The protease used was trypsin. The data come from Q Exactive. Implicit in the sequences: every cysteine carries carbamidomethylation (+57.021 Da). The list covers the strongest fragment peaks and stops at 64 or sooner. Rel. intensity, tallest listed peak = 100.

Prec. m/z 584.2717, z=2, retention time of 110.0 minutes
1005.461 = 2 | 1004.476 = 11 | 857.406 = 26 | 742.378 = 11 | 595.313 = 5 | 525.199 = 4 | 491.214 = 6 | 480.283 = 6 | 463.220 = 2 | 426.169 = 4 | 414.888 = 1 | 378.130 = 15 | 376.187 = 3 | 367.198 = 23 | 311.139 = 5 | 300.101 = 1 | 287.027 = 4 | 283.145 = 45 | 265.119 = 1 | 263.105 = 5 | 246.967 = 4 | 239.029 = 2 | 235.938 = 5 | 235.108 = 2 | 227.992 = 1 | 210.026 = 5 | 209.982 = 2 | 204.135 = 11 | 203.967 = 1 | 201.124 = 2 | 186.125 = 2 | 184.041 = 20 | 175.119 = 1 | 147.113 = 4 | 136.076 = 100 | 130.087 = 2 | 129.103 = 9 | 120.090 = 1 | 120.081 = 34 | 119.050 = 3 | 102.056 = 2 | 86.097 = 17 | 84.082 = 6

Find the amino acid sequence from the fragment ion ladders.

The precursor's neutral mass is 1166.529 Da, given m/z 584.2717 and charge 2+.

y series read C-terminus first; origin at water plus a proton (19.018):
y1 147.113: +128.095 = K
y2 204.135: +57.022 = G
y3 367.198: +163.063 = Y
y4 480.283: +113.085 = L/I
y5 595.313: +115.030 = D
y6 742.378: +147.065 = F
y7 857.406: +115.028 = D
y8 1004.476: +147.070 = F
Difference between MH+ and the last y ion: 163.06 = Y

With a proton (1.007) as the starting point, the b ladder from the N-terminus reads:
b2 311.139: +310.132 = a gap, perhaps F + Y
b3 426.169: +115.030 = D

Match = YFDFDIYGK, mass (calc.) = 1166.528 Da. Caveat: nothing in these steps tells L from I.

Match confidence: 99%
Assignments: {"136.076": "Imm-Y", "283.145": "a2+", "120.081": "Imm-F", "857.406": "y7+", "367.198": "y3+", "86.097": "Imm-L/I", "378.130": "int(DFD)", "204.135": "y2+", "1004.476": "y8+", "742.378": "y6+", "129.103": "y1-H2O+", "480.283": "y4+", "491.214": "int(DFDI)", "84.082": "Imm-K-NH3", "311.139": "b2+", "595.313": "y5+", "263.105": "int(FD)", "525.199": "int(FDFD)", "147.113": "y1+", "426.169": "b3+", "376.187": "int(FDI)", "235.108": "int(FD-CO)", "130.087": "y1-NH3+", "186.125": "y2-H2O+"}